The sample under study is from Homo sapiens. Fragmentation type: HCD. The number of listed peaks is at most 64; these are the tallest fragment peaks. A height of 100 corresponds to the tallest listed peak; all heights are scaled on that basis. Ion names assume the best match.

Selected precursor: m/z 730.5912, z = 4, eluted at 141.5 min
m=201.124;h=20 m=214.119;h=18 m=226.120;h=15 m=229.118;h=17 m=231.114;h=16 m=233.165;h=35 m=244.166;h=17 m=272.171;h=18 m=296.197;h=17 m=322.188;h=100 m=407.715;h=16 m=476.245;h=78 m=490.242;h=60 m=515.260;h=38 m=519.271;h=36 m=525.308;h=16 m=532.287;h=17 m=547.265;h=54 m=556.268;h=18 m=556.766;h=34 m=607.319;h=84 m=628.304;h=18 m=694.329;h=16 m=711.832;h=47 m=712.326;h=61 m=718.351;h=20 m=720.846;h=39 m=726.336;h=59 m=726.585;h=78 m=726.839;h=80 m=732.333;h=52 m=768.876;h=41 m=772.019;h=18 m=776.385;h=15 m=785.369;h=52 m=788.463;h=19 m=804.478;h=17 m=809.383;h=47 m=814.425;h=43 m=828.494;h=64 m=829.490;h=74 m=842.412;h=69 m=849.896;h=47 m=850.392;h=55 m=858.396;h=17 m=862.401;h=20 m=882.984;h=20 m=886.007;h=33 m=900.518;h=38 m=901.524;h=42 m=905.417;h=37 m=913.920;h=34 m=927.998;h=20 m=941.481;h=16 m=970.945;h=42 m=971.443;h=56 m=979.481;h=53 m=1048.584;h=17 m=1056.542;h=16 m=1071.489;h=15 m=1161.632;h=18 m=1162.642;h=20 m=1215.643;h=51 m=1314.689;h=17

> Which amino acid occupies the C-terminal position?
R = arginine.

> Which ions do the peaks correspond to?
201.12 is int(LD-CO) | 214.12 is int(NV) | 226.12 is y3(2+) | 229.12 is int(LD) | 233.17 is a2 | 322.19 is y2 | 490.24 is b7(2+) | 515.26 is b4-NH3 | 532.29 is b4 | 547.27 is b8(2+) | 607.32 is y5 | 711.83 is y12-H2O(2+) | 712.33 is y12-NH3(2+) | 720.85 is y12(2+) | 726.34 is precursor-NH3(4+) | 726.59 is precursor-NH3(4+) M+1 | 726.84 is precursor-NH3(4+) M+2 | 785.37 is y13(2+) | 809.38 is y7 | 814.43 is a6 | 842.41 is b6 | 849.90 is y14(2+) | 850.39 is y14(2+) M+1 | 905.42 is y15-NH3(2+) | 913.92 is y15(2+) | 970.95 is y16(2+) | 971.44 is y16(2+) M+1 | 979.48 is b7 | 1071.49 is y9

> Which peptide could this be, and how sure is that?
1. FLDRYFHNQEENVRFDSDVGEFR, confident, 99%

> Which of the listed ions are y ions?
y2, y3, y5, y7, y9, y12, y13, y14, y15 and y16.

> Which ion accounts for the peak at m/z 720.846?
Ion y12(2+) is the peak at m/z 720.846: the last 12 residues (NVRFDSDVGEFR), charge 2+.